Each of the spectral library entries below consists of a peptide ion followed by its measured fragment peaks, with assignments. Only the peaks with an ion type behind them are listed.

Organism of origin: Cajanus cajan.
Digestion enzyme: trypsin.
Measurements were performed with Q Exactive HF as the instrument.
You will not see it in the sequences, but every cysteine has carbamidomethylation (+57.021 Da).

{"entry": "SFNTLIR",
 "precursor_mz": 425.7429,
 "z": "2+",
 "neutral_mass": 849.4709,
 "mz": [207.113, 616.378, 175.119, 502.334, 599.352, 158.093, 598.367, 235.108, 288.203, 187.144, 271.177, 216.098, 401.288, 215.139, 763.447],
 "intensity": [100, 76, 41, 24, 16, 14, 10, 10, 10, 5, 5, 5, 4, 4, 3],
 "ion": ["a2", "y5", "y1", "y4", "y5-NH3", "y1-NH3", "y5-H2O", "b2", "y2", "int(TL-CO)", "y2-NH3", "int(NT)", "y3", "int(TL)", "y6"]}
P(correct): 99%

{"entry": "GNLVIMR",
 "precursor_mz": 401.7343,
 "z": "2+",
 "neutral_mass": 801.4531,
 "mz": [175.119, 419.244, 518.314, 172.072, 631.397, 155.046, 158.093, 289.133, 306.160, 185.165, 213.160],
 "intensity": [100, 58, 43, 40, 31, 18, 14, 7, 5, 5, 4],
 "ion": ["y1", "y3", "y4", "b2", "y5", "b2-NH3", "y1-NH3", "y2-NH3", "y2", "int(LV-CO)", "int(LV)"]}
P(correct): 99%

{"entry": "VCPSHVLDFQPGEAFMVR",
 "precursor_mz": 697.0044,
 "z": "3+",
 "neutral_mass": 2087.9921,
 "mz": [906.450, 809.399, 623.334, 649.331, 175.119, 908.417, 260.106, 322.151, 421.220, 453.726, 752.375, 232.111, 355.160, 680.320, 1055.500, 1163.553, 284.123, 581.250, 534.303, 552.293, 1181.569, 1183.553, 465.247, 1296.602, 1409.690, 793.400],
 "intensity": [100, 22, 21, 20, 18, 14, 14, 11, 10, 10, 9, 8, 7, 7, 7, 7, 7, 6, 6, 5, 5, 5, 3, 3, 3, 3],
 "ion": ["y8", "y7", "y5", "int(PSHVLD)", "y1", "b8", "b2", "int(PSH)", "int(PSHV)", "y8++", "y6", "a2", "int(PGEA)", "b6", "b9", "y10-H2O", "int(PGE)", "b5", "int(PSHVL)", "y4", "y10", "b10", "int(HVLD)", "y11", "y12", "b7"]}
P(correct): 99%

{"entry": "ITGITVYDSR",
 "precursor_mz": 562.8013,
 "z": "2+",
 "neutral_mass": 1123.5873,
 "mz": [175.119, 740.357, 910.462, 262.151, 136.076, 1011.511, 187.144, 143.118, 254.150, 215.139, 171.113, 639.312, 540.240, 158.092, 197.128, 244.166, 201.124, 523.213, 853.437, 245.123],
 "intensity": [100, 71, 68, 62, 61, 35, 34, 31, 30, 20, 17, 17, 14, 13, 8, 7, 6, 6, 6, 6],
 "ion": ["y1", "y6", "y8", "y2", "imm Y", "y9", "a2", "int(GI-CO)", "b3-H2O", "b2", "int(GI)", "y5", "y4", "y1-NH3", "b2-H2O", "a3", "int(TV)", "y4-NH3", "y7", "y2-NH3"]}
P(correct): 99%